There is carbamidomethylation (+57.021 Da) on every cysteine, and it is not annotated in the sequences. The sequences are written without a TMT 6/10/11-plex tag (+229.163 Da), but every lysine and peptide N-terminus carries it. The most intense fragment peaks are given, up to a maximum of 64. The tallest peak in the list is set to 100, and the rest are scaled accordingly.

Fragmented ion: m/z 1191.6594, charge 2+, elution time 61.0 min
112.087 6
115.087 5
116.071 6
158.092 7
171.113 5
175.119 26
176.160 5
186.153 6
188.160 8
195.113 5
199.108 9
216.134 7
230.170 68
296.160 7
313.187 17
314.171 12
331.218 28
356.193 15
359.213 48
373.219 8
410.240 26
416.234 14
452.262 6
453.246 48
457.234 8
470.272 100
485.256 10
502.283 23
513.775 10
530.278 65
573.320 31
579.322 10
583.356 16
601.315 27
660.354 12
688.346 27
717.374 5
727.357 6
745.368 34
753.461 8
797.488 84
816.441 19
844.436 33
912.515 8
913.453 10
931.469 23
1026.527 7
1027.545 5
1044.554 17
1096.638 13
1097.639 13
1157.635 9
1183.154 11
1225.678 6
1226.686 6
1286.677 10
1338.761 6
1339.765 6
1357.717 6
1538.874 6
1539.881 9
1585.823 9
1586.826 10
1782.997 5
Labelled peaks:
- y1 +R, 175.119
- y3 +PT, 373.219
- y4 +P, 470.272
- y5 +L, 583.356
- y7 +TI, 797.488
- y8 +D, 912.515
- y10 +AL, 1096.638
- y11 +E, 1225.678
- y12 +L, 1338.761
- y14 +SL, 1538.874
- b1 +E, 359.213
- b2 +G, 416.234
- b3 +N, 530.278
- b4 +A, 601.315
- b5 +S, 688.346
- b6 +G, 745.368
- b7 +V, 844.436
- b8 +S, 931.469
- b9 +L, 1044.554
- b10 +L, 1157.635
- b11 +E, 1286.677
- b12 +A, 1357.717
- b14 +LD, 1585.823
- y1-NH3, 158.092
- y3-NH3, 356.193
- y4-H2O, 452.262
- y4-NH3, 453.246
- b6-H2O, 727.357
- b8-H2O, 913.453
- a1, 331.218
- a3, 502.283
- a4, 573.320
- a5, 660.354
- a6, 717.374
- a7, 816.441
- parent-NH3++, 1183.154
- int. PT-CO, 171.113
- int. PP, 195.113
- int. PT, 199.108
- int. PPT, 296.160
- int. LEA, 314.171
- immonium R-NH3, 112.087
- cleaved tag, 230.170
- y10 M+1, 1097.639
- y11 M+1, 1226.686
- y12 M+1, 1339.765
- y14 M+1, 1539.881
- b14 M+1, 1586.826
Top candidate: EGNASGVSLLEALDTILPPTR
Estimated confidence: secure
PTMs: only the fixed ones
Elemental formula: C101[13C]4H177N26[15N]O35
Theoretical neutral mass: 2381.3005 Da
Bonds covered: 18 of 20
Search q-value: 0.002
Protein match: Elongation factor 1-alpha 2 (Eef1a2, P62631)
Residues: 220-240
Neutral mass: 2381.304 Da
Stretches of unproven order: T15-I16, P19-T20

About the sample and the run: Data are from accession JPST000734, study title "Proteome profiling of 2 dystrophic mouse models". Taxonomy: Mus musculus. Sample details: strain: C57BL/6 background; material: tibialis anterior muscle; health: mixed: healthy and Duchenne muscular dystrophy models; time: 80 weeks of age; multiplexed genotypes: wild type, mdx, mdx52 (3 mice each); fraction: IEF fraction 23. The digest was prepared with trypsin. Data were collected with HCD fragmentation on Q Exactive.